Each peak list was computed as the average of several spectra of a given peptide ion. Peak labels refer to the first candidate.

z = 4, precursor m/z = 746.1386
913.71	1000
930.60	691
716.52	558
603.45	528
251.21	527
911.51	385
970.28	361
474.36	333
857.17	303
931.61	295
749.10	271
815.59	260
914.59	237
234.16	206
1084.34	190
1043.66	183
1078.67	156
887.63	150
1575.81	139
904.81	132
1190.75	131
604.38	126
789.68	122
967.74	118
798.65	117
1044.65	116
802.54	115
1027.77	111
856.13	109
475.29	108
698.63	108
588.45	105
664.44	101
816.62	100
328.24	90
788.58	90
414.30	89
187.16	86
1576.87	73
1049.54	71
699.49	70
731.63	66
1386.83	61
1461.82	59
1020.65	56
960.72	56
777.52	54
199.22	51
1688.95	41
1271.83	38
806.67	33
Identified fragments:
mz,ion
474.36,y4
603.45,y5 +E
716.52,y6 +I
815.59,y7 +V
930.60,y8 +D
1043.66,y9 +I
1271.83,y11 +DL
1386.83,y12 +D
806.67,y21^3
911.51,y24^3 +NAE
251.21,b2 +IH
664.44,b6
777.52,b7 +L
698.63,b12^2
749.10,b13^2 +T
798.65,b14^2 +V
913.71,b16^2 +DD
970.28,b17^2 +L
1084.34,b19^2 +ID
1020.65,y18-18^2
234.16,b2-17
789.68,b14-18^2
904.81,b16-18^2
856.13,b15^2 or b23^3
475.29,y4 isotope
604.38,y5 isotope
816.62,y7 isotope
931.61,y8 isotope
1044.65,y9 isotope
Ranked matches:
- IHNAEVLFREDATVDDLIDVIEGNRK - 0.99
Modified residues: none
Monoisotopic mass: 2980.5254 Da
Cleavages seen: 15 of 25
Order taken from the database: I1-H2, N3-E5, F8-A12, G23-K26

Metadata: The specimen is from Zea mays. The fragmentation method was HCD. The fragment scans are low resolution (about ±0.5 m/z).